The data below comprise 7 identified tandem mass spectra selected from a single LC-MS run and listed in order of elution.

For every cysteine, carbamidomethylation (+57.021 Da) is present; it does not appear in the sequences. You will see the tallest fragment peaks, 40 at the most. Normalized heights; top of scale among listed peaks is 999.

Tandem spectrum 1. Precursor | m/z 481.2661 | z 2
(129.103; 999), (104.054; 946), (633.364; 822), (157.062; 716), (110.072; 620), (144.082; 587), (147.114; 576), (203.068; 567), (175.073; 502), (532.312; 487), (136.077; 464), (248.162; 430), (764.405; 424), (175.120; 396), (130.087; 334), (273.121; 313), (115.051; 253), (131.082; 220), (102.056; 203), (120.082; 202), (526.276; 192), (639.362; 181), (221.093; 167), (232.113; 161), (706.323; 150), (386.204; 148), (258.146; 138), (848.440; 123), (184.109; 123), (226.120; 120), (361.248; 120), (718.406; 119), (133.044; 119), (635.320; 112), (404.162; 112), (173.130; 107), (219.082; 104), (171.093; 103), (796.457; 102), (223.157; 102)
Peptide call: DKLESEIK (probable)
Assignments: 147.114: y1, 718.406: y6, 129.103: y1-H2O, 130.087: y1-NH3, 226.120: b2-H2O, 102.056: E immonium

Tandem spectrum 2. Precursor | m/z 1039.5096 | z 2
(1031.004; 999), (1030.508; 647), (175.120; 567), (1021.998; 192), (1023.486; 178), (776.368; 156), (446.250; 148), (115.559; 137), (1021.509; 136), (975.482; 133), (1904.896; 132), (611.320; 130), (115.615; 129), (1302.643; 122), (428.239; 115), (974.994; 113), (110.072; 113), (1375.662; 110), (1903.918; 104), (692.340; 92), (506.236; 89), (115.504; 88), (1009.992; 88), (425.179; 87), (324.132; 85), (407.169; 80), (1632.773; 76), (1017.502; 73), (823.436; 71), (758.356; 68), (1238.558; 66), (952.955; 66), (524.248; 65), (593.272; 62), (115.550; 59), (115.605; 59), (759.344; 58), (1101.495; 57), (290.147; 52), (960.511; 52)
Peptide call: EGHTVSVLHGGLDNTDRDR (confident)
Assignments: 175.120: y1, 290.147: y2, 446.250: y3, 776.368: y6, 974.994: y18^2, 324.132: b3, 425.179: b4, 524.248: b5, 823.436: b8, 1302.643: b13, 1632.773: b16, 1903.918: b18, 428.239: y3-H2O, 758.356: y6-H2O, 759.344: y6-NH3, 1101.495: y10-NH3, 1238.558: y11-NH3, 407.169: b4-H2O, 506.236: b5-H2O, 593.272: b6-H2O, 692.340: b7-H2O, 1030.508: precursor-H2O^2, 1031.004: precursor-NH3^2, 110.072: H immonium

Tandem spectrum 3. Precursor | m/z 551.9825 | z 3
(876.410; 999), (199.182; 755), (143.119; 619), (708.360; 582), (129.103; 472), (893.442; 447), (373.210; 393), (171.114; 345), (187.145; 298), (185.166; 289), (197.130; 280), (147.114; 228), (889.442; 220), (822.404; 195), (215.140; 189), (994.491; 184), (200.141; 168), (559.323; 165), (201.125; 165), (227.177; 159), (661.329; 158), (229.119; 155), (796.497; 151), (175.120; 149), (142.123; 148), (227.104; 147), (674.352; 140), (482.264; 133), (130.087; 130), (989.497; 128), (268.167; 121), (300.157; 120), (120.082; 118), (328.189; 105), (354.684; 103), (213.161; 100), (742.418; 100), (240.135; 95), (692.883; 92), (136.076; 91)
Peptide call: AVVEAMKEPVKVPEK (probable)
Assignments: 147.114: y1, 373.210: y3, 796.497: y7, 692.883: y12^2, 742.418: y13^2, 171.114: b2, 129.103: y1-H2O, 130.087: y1-NH3, 143.119: a2, 300.157: int. VEA, 328.189: int. VVE

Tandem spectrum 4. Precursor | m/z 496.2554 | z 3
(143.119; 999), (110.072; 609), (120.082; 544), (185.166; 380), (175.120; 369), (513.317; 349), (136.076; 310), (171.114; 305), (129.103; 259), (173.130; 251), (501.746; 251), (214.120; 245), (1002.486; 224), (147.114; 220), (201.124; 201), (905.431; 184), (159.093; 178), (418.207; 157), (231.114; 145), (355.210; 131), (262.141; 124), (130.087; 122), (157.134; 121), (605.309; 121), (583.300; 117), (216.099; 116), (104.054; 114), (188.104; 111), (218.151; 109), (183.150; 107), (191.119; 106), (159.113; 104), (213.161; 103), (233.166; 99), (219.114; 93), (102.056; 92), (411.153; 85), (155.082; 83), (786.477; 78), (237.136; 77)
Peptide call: GIVNTPGGWSYHAK (confident)
Assignments: 147.114: y1, 218.151: y2, 355.210: y3, 605.309: y5, 905.431: y8, 1002.486: y9, 501.746: y9^2, 171.114: b2, 129.103: y1-H2O, 130.087: y1-NH3, 201.124: y2-NH3, 143.119: a2, 155.082: int. PG, 185.166: int. IV-CO, 188.104: int. NT-CO, 213.161: int. IV, 214.120: int. VN, 216.099: int. NT, 110.072: H immonium, 136.076: Y immonium, 159.093: W immonium

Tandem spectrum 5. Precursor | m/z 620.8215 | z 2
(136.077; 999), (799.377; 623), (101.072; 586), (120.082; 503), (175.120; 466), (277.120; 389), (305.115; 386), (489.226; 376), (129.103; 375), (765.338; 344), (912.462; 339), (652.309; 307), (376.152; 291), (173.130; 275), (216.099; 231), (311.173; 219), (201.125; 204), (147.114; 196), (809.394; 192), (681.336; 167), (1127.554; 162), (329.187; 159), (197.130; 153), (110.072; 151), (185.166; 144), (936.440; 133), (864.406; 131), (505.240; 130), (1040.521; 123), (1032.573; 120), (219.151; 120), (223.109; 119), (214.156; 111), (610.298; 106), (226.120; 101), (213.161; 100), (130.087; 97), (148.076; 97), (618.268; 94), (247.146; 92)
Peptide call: ISQIFFQSDR (confident)
Assignments: 175.120: y1, 505.240: y4, 652.309: y5, 799.377: y6, 912.462: y7, 1040.521: y8, 1127.554: y9, 201.125: b2, 329.187: b3, 311.173: b3-H2O, 173.130: a2, 101.072: Q immonium, 120.082: F immonium
Another precursor seems to contribute: KEDATDLYIQAANSYR, 3+, precursor 619.97. Ions: 610.298: y5, 681.336: y6, 809.394: y7, 936.440: b8

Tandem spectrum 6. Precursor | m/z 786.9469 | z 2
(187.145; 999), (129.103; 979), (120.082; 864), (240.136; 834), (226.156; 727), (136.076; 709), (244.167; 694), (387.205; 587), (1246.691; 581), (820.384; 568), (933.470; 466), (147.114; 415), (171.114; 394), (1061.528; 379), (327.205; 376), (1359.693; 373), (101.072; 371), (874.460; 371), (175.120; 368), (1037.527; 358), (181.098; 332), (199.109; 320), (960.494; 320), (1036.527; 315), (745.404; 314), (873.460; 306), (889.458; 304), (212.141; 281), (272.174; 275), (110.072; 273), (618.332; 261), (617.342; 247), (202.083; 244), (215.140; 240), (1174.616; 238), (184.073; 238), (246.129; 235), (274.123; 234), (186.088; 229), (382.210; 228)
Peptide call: TPKPELQLFQFPK (probable)
Assignments: 147.114: y1, 244.167: y2, 1246.691: y10, 199.109: b2, 327.205: b3, 129.103: y1-H2O, 226.156: y2-H2O, 181.098: b2-H2O, 171.114: a2, 101.072: Q immonium, 120.082: F immonium

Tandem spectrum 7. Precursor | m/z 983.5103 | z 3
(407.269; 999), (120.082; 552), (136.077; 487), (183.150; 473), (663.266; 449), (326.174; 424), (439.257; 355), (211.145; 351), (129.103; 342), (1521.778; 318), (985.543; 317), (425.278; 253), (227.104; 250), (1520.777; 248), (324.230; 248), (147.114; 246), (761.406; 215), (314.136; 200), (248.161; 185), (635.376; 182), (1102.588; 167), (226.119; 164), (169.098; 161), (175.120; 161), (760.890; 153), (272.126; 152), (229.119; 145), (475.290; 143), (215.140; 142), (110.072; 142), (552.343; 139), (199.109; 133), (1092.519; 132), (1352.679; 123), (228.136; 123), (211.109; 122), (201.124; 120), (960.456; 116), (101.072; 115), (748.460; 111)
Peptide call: [Acetyl]-SVPILTIPESSFDPASYNNLNTANITK (probable)
Assignments: 147.114: y1, 248.161: y2, 475.290: y4, 1102.588: y10, 1352.679: y12, 1520.777: y14, 760.890: y14^2, 229.119: b2, 326.174: b3, 439.257: b4, 552.343: b5, 129.103: y1-H2O, 211.109: b2-H2O, 635.376: b6-H2O, 748.460: b7-H2O, 201.124: a2, 169.098: int. PA, 183.150: int. PI-CO, 199.109: int. PE-CO, 211.145: int. PI, 215.140: int. LT, 227.104: int. PE, 228.136: int. NL, 314.136: int. PES, 324.230: int. PIL, 425.278: int. PILT, 663.266: int. PESSFD, 120.082: F immonium, 136.077: Y immonium, 1521.778: y14 isotope

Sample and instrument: In terms of species, the sample is from Candida albicans. Digested with trypsin. Instrument and fragmentation method: LTQ Orbitrap Elite, HCD.